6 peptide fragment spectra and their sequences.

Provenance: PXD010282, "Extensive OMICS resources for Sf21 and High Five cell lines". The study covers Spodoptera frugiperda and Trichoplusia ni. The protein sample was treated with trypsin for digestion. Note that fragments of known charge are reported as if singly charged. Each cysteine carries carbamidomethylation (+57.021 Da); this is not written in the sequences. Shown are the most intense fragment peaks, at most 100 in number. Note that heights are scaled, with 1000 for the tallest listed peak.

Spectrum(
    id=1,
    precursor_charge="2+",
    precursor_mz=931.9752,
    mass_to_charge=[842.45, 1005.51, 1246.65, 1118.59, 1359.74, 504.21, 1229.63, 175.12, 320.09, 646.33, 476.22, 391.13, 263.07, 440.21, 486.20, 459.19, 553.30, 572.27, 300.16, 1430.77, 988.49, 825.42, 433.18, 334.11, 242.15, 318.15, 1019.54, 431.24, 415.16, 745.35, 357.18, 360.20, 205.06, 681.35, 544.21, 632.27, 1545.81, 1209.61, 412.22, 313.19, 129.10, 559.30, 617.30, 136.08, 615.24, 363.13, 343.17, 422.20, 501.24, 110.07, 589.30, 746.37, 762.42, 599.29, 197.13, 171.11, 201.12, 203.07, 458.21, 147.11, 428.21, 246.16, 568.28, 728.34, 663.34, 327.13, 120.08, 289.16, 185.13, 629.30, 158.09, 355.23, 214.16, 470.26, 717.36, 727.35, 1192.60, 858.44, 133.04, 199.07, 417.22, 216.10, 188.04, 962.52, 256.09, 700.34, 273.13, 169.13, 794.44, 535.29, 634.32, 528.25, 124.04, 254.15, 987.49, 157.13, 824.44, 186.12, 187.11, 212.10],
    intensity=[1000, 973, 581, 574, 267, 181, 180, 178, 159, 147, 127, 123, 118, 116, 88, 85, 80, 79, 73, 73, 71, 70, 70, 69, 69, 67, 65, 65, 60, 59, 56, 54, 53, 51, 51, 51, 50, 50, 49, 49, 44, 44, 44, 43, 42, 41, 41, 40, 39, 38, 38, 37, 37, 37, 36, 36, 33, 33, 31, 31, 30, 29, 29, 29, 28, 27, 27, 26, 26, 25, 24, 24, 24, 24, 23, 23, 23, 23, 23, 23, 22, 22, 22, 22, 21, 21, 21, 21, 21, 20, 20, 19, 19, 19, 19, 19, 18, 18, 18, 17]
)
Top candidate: IGM[Oxidation]DALQIYPVSQANAR (99%)
Modified residues: oxidation on M3; Molecular formula: C80H131N23O26S; Theoretical neutral mass: 1861.9356 Da; Observed mass: 1861.936 Da
Peak identities:
* 175.12 = y1
* 246.16 = y2
* 360.20 = y3
* 431.24 = y4
* 559.30 = y5
* 646.33 = y6
* 842.45 = y8
* 1005.51 = y9
* 1118.59 = y10
* 1246.65 = y11
* 1359.74 = y12
* 1430.77 = y13
* 1545.81 = y14
* 171.11 = b2
* 318.15 = b3
* 433.18 = b4
* 504.21 = b5
* 617.30 = b6
* 745.35 = b7
* 858.44 = b8
* 158.09 = y1-NH3
* 629.30 = y6-NH3
* 824.44 = y8-H2O
* 825.42 = y8-NH3
* 987.49 = y9-H2O
* 988.49 = y9-NH3
* 1229.63 = y11-NH3
* 254.15 = b3-CH4SO
* 415.16 = b4-H2O
* 440.21 = b5-CH4SO
* 486.20 = b5-H2O
* 553.30 = b6-CH4SO
* 599.29 = b6-H2O
* 681.35 = b7-CH4SO
* 727.35 = b7-H2O
* 728.34 = b7-NH3
* 794.44 = b8-CH4SO
* 476.22 = a5
* 589.30 = a6
* 717.36 = a7
* 157.13 = int. AL-CO
* 169.13 = int. PV-CO
* 185.13 = int. AL
* 187.11 = int. VS
* 197.13 = int. PV
* 205.06 = int. GM[Oxidation]
* 214.16 = int. LQ-CO
* 216.10 = int. SQ
* 242.15 = int. LQ
* 263.07 = int. M[Oxidation]D
* 300.16 = int. DAL
* 313.19 = int. ALQ
* 320.09 = int. GM[Oxidation]D
* 334.11 = int. M[Oxidation]DA
* 355.23 = int. LQI
* 391.13 = int. GM[Oxidation]DA
* 412.22 = int. PVSQ
* 428.21 = int. DALQ
* 136.08 = imm Y

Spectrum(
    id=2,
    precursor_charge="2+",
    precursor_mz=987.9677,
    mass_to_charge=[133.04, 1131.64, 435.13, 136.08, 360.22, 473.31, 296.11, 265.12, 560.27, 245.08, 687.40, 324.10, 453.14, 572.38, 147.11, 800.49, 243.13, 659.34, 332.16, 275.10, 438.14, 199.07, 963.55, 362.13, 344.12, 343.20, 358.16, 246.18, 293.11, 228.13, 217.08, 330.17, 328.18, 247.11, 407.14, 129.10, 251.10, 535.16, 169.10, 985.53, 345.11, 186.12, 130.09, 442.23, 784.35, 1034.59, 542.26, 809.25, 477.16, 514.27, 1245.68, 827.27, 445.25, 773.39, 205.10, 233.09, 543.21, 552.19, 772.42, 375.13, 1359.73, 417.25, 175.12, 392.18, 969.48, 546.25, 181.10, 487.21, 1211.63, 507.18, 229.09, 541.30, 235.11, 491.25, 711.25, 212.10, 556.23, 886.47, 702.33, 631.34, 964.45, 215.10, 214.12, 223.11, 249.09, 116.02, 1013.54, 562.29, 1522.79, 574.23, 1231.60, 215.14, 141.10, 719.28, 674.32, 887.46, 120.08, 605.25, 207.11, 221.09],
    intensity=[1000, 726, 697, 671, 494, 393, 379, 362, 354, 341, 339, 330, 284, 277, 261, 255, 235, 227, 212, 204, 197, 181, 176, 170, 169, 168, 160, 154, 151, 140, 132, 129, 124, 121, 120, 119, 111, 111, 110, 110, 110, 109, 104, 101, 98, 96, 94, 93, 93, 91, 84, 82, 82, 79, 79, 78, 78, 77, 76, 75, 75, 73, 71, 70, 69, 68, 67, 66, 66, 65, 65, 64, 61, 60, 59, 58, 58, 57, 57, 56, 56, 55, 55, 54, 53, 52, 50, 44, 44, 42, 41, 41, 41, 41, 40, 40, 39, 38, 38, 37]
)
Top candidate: EYCYNNPAYIDVINVK (99%)
Modified residues: only the fixed ones; Molecular formula: C89H131N21O28S; Theoretical neutral mass: 1973.9193 Da; Observed mass: 1973.921 Da
Peak identities:
* 147.11 = y1
* 246.18 = y2
* 360.22 = y3
* 473.31 = y4
* 572.38 = y5
* 687.40 = y6
* 800.49 = y7
* 963.55 = y8
* 1034.59 = y9
* 1131.64 = y10
* 1245.68 = y11
* 1359.73 = y12
* 1522.79 = y13
* 293.11 = b2
* 453.14 = b3
* 129.10 = y1-H2O
* 130.09 = y1-NH3
* 343.20 = y3-NH3
* 275.10 = b2-H2O
* 435.13 = b3-H2O
* 827.27 = b6-NH3
* 265.12 = a2
* 141.10 = int. PA-CO
* 169.10 = int. PA
* 186.12 = int. NV-CO
* 207.11 = int. AY-CO
* 212.10 = int. NP
* 214.12 = int. NV
* 215.10 = int. DV
* 228.13 = int. IN
* 229.09 = int. NN
* 235.11 = int. AY
* 296.11 = int. YC-CO
* 324.10 = int. YC
* 328.18 = int. IDV
* 332.16 = int. PAY
* 392.18 = int. YID
* 438.14 = int. CYN
* 442.23 = int. DVIN
* 445.25 = int. PAYI
* 491.25 = int. YIDV
* 552.19 = int. CYNN
* 560.27 = int. PAYID
* 659.34 = int. PAYIDV
* 133.04 = imm C(cam)
* 136.08 = imm Y

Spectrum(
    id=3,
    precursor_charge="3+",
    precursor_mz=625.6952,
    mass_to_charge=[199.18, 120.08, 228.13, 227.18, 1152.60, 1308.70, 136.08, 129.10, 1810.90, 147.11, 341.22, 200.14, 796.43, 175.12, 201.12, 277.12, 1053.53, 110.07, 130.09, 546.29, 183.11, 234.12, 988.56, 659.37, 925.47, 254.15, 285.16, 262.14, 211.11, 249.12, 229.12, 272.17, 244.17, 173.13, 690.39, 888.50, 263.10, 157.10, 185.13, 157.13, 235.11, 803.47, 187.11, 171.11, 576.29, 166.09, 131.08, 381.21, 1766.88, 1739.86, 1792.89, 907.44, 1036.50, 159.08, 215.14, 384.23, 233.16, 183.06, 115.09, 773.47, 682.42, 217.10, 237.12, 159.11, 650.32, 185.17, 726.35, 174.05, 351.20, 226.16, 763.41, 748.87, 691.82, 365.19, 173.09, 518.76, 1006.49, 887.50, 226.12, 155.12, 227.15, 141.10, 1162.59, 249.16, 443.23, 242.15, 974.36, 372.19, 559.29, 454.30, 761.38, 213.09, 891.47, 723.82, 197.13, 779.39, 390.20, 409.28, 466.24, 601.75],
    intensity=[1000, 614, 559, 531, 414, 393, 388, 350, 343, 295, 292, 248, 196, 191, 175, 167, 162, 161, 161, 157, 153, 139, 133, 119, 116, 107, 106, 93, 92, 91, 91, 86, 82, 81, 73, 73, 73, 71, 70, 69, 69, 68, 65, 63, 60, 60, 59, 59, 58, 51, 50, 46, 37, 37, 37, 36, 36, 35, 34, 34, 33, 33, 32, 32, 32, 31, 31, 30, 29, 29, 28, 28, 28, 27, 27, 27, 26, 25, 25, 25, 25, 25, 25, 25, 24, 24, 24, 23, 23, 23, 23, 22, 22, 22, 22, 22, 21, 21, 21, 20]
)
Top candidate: LLLNIGVVQEHLGNLDK (99%)
Modified residues: none; Molecular formula: C84H143N23O25; Theoretical neutral mass: 1874.0625 Da; Observed mass: 1874.064 Da
Peak identities:
* 147.11 = y1
* 262.14 = y2
* 546.29 = y5
* 659.37 = y6
* 796.43 = y7
* 925.47 = y8
* 1053.53 = y9
* 1152.60 = y10
* 1308.70 = y12
* 227.18 = b2
* 454.30 = b4
* 129.10 = y1-H2O
* 130.09 = y1-NH3
* 1036.50 = y9-NH3
* 518.76 = y9-NH3²⁺
* 199.18 = a2
* 285.16 = int. NIG
* 341.22 = int. LLN
* 384.23 = int. NIGV
* 110.07 = imm H

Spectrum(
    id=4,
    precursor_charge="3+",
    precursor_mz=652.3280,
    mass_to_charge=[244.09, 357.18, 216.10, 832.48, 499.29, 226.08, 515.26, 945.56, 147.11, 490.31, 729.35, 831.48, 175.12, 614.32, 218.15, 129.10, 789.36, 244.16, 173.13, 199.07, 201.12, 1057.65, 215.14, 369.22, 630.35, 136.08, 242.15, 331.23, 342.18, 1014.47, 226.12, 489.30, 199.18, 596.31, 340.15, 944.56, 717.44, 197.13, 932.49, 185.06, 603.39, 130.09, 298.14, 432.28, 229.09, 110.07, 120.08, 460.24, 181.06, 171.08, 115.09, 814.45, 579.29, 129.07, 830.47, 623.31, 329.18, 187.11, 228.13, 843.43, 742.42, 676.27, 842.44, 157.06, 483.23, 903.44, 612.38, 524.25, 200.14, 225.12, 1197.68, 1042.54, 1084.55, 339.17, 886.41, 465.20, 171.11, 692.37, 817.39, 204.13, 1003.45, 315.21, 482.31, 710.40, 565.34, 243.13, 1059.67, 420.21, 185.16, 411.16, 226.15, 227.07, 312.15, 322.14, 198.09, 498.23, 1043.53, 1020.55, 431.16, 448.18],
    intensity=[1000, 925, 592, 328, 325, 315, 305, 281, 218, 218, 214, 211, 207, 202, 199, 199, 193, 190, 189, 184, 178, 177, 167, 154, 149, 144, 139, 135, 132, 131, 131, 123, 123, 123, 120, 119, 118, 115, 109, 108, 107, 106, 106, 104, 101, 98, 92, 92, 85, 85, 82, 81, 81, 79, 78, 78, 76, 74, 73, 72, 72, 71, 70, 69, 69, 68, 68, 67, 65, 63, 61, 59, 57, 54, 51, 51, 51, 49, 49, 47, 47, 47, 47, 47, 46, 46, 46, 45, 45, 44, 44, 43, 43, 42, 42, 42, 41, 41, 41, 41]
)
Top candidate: ESGHLVFTPSGDVM[Oxidation]LPPR (90%)
Modified residues: oxidation on M14; Molecular formula: C86H135N23O27S; Theoretical neutral mass: 1953.9618 Da; Observed mass: 1953.962 Da
Peak identities:
* 175.12 = y1
* 369.22 = y3
* 482.31 = y4
* 843.43 = y7
* 1084.55 = y10
* 411.16 = b4
* 524.25 = b5
* 623.31 = b6
* 565.34 = y5-CH4SO
* 1020.55 = y10-CH4SO
* 199.07 = b2-H2O
* 110.07 = imm H
* 120.08 = imm F

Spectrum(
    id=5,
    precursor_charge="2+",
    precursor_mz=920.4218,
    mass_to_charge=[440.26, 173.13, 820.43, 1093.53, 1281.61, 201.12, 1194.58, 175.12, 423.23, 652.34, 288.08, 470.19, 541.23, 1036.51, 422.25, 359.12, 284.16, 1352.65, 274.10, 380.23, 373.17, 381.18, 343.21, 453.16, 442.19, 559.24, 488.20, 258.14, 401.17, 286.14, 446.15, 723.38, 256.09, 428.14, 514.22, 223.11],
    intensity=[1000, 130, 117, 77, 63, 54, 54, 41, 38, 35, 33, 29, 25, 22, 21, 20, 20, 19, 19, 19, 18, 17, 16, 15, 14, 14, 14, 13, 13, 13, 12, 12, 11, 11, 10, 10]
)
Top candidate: SLGDDASTGDTPAPDPPAR (99%)
Modified residues: none; Molecular formula: C75H118N22O32; Theoretical neutral mass: 1838.8282 Da; Observed mass: 1838.829 Da
Peak identities:
* 175.12 = y1
* 343.21 = y3
* 440.26 = y4
* 652.34 = y6
* 723.38 = y7
* 820.43 = y8
* 1036.51 = y10
* 1093.53 = y11
* 1194.58 = y12
* 1281.61 = y13
* 1352.65 = y14
* 201.12 = b2
* 258.14 = b3
* 373.17 = b4
* 488.20 = b5
* 559.24 = b6
* 422.25 = y4-H2O
* 423.23 = y4-NH3
* 470.19 = b5-H2O
* 541.23 = b6-H2O
* 173.13 = a2
* 256.09 = int. DAS-H2O
* 274.10 = int. DAS
* 286.14 = int. LGD
* 288.08 = int. GDD
* 359.12 = int. GDDA
* 381.18 = int. PAPD

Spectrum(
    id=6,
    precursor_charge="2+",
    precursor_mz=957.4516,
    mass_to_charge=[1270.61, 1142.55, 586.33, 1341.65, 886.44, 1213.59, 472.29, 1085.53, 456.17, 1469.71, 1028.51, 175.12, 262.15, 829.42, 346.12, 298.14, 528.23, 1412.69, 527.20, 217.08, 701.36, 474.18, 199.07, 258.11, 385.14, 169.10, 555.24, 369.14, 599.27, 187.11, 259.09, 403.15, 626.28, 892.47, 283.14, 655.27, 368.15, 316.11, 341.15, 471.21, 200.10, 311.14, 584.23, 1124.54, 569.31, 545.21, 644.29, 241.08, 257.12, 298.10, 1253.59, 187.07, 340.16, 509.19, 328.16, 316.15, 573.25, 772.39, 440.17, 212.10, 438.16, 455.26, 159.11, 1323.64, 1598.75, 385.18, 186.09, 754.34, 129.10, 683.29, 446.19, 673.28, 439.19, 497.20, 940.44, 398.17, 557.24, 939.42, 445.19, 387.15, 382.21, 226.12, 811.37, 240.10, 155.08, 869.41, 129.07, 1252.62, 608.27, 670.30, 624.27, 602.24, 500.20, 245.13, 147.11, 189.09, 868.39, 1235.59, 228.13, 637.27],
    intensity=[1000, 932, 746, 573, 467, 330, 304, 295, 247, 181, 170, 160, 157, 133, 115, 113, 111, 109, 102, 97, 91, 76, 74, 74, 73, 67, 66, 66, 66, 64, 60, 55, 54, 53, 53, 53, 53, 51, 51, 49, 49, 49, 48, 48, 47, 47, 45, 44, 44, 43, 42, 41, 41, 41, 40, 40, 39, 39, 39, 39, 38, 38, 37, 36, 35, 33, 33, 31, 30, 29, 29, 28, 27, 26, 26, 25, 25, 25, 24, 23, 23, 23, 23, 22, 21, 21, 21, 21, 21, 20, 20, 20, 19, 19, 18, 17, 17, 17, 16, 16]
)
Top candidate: VSEEGAAGAGGAAGGADNPISR (99%)
Modified residues: none; Molecular formula: C76H124N26O32; Theoretical neutral mass: 1912.8875 Da; Observed mass: 1912.889 Da
Peak identities:
* 175.12 = y1
* 262.15 = y2
* 472.29 = y4
* 586.33 = y5
* 701.36 = y6
* 772.39 = y7
* 829.42 = y8
* 886.44 = y9
* 1028.51 = y11
* 1085.53 = y12
* 1142.55 = y13
* 1213.59 = y14
* 1270.61 = y15
* 1341.65 = y16
* 1412.69 = y17
* 1469.71 = y18
* 1598.75 = y19
* 187.11 = b2
* 316.15 = b3
* 445.19 = b4
* 573.25 = b6
* 644.29 = b7
* 245.13 = y2-NH3
* 455.26 = y4-NH3
* 569.31 = y5-NH3
* 869.41 = y9-NH3
* 1124.54 = y13-H2O
* 1253.59 = y15-NH3
* 1323.64 = y16-H2O
* 169.10 = b2-H2O
* 298.14 = b3-H2O
* 555.24 = b6-H2O
* 626.28 = b7-H2O
* 754.34 = b9-H2O
* 939.42 = b12-H2O
* 159.11 = a2
* 129.07 = int. GA
* 186.09 = int. GAG
* 187.07 = int. EG
* 189.09 = int. SE-CO
* 199.07 = int. SE-H2O
* 200.10 = int. GAA
* 212.10 = int. NP
* 217.08 = int. SE
* 240.10 = int. EGA-H2O
* 241.08 = int. EE-H2O
* 257.12 = int. GAAG
* 258.11 = int. EGA
* 259.09 = int. EE
* 298.10 = int. EEG-H2O
* 316.11 = int. EEG
* 346.12 = int. SEE
* 387.15 = int. EEGA
* 398.17 = int. ADNP
* 403.15 = int. SEEG